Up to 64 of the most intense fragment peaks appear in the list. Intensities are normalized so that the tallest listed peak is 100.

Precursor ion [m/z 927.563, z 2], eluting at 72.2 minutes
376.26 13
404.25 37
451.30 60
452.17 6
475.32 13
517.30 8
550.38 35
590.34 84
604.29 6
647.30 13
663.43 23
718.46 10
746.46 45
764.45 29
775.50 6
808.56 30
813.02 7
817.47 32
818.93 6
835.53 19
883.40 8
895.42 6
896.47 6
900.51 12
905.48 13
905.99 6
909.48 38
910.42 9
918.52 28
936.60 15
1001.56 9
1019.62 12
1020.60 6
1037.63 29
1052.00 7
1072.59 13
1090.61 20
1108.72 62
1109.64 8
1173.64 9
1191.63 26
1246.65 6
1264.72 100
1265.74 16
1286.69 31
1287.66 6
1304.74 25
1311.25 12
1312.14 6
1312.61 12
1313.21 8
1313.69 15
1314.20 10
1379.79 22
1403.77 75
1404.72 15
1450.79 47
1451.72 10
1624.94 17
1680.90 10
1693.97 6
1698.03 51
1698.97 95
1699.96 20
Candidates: {"(tmtpro)-VADGVATTATLVK(tmtpro)": 0.99}
Monoisotopic mass: 1853.1119 Da
Matched intensity: 69%
Bonds covered: 12 of 12
Precursor neutral mass: 1853.111 Da
Ions assigned:
ion	m/z
a1	376.26
b1	404.25
y1	451.30
y1 M+1	452.17
b2	475.32
y2	550.38
b3	590.34
y9 2+	604.29
b4	647.30
y3	663.43
a5	718.46
b5	746.46
y4	764.45
b6	817.47
y5	835.53
b7-H2O	900.51
y6	936.60
b8-H2O	1001.56
b8 or y7-H2O	1019.62
y7	1037.63
b9-H2O	1072.59
b9	1090.61
y8	1108.72
y8 M+1	1109.64
b10-H2O	1173.64
b10	1191.63
y10-H2O	1246.65
y10	1264.72
y10 M+1	1265.74
b11-H2O	1286.69
b11-H2O M+1	1287.66
b11	1304.74
y11	1379.79
b12	1403.77
b12 M+1	1404.72
y12	1450.79
y12 M+1	1451.72

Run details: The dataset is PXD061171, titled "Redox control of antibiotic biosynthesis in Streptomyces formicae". The biological source of the sample is Streptomyces formicae. Sample details: material: whole-cell biomass; medium: SFM agar; time: 5 days growth. Enzymatic digestion was performed using trypsin. Mass spectrometer: Orbitrap Eclipse. Fragmentation method: CID. Fragment masses are of low resolution, good to about 0.5 m/z.